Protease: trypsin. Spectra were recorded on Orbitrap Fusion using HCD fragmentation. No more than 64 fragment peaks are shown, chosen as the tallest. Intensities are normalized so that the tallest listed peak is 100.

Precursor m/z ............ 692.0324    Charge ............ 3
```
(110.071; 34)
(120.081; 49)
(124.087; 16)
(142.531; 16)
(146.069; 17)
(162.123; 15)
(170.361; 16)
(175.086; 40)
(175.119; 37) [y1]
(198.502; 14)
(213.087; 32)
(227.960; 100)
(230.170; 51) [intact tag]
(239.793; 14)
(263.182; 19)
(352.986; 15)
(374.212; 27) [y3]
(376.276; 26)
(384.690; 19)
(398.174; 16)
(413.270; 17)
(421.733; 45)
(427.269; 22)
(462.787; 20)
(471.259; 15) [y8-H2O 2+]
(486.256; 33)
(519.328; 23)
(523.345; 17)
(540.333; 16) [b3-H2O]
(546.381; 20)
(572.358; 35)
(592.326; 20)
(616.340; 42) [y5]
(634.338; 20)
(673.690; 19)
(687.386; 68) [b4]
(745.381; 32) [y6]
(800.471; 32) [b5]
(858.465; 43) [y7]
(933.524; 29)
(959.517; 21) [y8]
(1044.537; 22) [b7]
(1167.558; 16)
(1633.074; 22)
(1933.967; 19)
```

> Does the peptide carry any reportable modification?
Yes, the following: a TMT 6/10/11-plex tag on the N-terminus.

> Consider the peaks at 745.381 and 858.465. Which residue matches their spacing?
Subtraction gives 113.084, which matches the residue mass of leucine or isoleucine (L/I) (113.084).

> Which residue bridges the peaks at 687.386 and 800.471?
Observed 113.085, residue mass 113.084, matched to leucine or isoleucine (L/I).

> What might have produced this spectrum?
[TMT6plex]-IQSELEDATIELEAQR, high, 99%

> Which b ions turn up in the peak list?
b4, b5 and b7.

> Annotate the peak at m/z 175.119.
The identity of the m/z 175.119 peak is y1: the last residue (R), charge 1+.

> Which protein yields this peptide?
Myosin heavy chain, non-muscle (zip, Q99323), residues 1509 to 1524.

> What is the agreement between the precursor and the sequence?
Calculation gives m/z 692.0337, hence an error of -1.9 ppm.